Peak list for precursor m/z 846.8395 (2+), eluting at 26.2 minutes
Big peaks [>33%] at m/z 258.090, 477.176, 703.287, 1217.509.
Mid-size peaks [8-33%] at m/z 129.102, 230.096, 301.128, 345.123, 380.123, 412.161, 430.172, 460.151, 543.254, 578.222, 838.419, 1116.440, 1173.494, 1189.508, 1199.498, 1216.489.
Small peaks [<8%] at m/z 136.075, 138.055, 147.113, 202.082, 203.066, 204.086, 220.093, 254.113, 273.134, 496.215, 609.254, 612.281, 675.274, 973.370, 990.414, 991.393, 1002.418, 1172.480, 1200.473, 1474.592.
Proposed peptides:
1) HYELC(cam)PSNNTPC(cam)SN: secure
Monoisotopic mass: 1691.6668 Da
Bond coverage: 8 of 13
From protein: Uncharacterized protein (SMACR_05495, A0A8S8ZTU5)
Residues: 167-180
Taxon: Sordaria macrospora
Neutral mass: 1691.664 Da
Stretches of unproven order: H1-Y2, P6-N9, S13-N14
Annotated peaks:
| m/z | ion |
|---|---|
| 477.176 | y4 |
| 258.090 | C(cam)P internal |
| 703.287 | b5 |
| 301.128 | b2 |
| 460.151 | y4-NH3 |
| 543.254 | b4 |
| 230.096 | C(cam)P-CO internal |
| 380.123 | y3 |
| 578.222 | y5 |
| 1216.489 | b10 |
| 345.123 | C(cam)PS internal |
| 412.161 | b3-H2O |
| 430.172 | b3 |
| 220.093 | y2 |
| 273.134 | a2 |
| 203.066 | y2-NH3 |
| 202.082 | y2-H2O |
| 136.075 | Y immonium |
| 973.370 | y9-NH3 |

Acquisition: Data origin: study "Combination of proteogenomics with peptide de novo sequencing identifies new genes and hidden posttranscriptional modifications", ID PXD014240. Sample origin: Sordaria macrospora. Conditions of this sample: strain: R19027 (wild type); genotype: wild type; genome: PRJNA391581; material: mycelium; time: 7 days; medium: BMM liquid medium; method: trypsin digestion, pH 8. Proteins were subjected to digestion with trypsin.